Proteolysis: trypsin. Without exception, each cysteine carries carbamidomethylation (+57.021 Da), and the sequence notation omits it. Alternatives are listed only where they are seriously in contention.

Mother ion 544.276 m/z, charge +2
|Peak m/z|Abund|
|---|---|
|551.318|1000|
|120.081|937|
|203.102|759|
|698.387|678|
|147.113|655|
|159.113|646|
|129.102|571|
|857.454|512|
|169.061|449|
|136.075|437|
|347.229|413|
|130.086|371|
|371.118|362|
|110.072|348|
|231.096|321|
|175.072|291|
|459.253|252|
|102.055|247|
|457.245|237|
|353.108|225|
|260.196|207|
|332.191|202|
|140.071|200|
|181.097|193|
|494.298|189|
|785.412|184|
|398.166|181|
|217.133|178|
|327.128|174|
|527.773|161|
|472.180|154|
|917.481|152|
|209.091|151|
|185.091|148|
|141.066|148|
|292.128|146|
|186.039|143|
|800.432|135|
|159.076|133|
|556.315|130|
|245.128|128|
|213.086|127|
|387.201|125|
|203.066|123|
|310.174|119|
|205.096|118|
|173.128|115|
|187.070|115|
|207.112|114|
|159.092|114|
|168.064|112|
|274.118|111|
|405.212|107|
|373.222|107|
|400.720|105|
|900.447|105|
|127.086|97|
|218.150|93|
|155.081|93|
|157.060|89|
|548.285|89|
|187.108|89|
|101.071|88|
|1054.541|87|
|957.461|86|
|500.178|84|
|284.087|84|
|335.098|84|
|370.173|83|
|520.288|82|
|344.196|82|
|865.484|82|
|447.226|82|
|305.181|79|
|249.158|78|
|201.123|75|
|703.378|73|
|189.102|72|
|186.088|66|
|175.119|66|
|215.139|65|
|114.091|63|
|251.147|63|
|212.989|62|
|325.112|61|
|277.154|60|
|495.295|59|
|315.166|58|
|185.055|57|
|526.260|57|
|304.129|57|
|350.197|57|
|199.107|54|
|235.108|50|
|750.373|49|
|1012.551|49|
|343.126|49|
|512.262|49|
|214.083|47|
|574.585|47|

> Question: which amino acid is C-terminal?
K (lysine).

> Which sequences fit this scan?
TEGPFVFYK (high, 99%)

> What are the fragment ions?
147.11 y_1, 310.17 y_2, 457.25 y_3, 556.32 y_4, 703.38 y_5, 800.43 y_6, 400.72 y_6^2+, 857.45 y_7, 231.10 b_2, 129.10 y_1-H2O, 130.09 y_1-NH3, 213.09 b_2-H2O, 203.10 a_2, 344.20 PFV internal, 102.06 Imm-E, 120.08 Imm-F, 136.08 Imm-Y

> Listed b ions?
b2.

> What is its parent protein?
Mitochondrial thiamine pyrophosphate carrier (Slc25a19, Q9DAM5), residues 168 to 176.

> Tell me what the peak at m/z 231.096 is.
Ion: b_2. m/z: 231.096. Corresponds to the first 2 residues (TE), charge 1+.

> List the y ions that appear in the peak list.
y1, y2, y3, y4, y5, y6 and y7.